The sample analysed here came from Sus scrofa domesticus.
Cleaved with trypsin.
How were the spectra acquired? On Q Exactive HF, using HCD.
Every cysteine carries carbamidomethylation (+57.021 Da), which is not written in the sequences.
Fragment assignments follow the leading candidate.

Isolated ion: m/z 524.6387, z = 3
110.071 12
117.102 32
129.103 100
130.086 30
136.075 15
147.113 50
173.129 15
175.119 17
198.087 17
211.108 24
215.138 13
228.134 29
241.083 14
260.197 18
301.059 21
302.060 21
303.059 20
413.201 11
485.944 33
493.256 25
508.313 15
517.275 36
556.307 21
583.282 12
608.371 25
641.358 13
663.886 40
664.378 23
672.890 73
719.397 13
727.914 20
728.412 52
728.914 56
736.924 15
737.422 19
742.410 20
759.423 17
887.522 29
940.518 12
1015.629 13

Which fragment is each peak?
y1-H2O (129.10); y11 2+ (672.89); y12-NH3 2+ isotope (728.91); y12-NH3 2+ (728.41); y1 (147.11); y11-H2O 2+ (663.89); y1-NH3 (130.09); b2 (228.13); y7 (887.52); y10 2+ (608.37); b2-NH3 (211.11); y11-NH3 2+ (664.38); y12-H2O 2+ (727.91); y12 2+ isotope (737.42); y2 (260.20); y6 (759.42); y8 2+ (508.31); y12 2+ (736.92); y8 (1015.63)

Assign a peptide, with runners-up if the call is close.
VQESLKKQEELLK
Match confidence: confident
Not ruled out: nothing close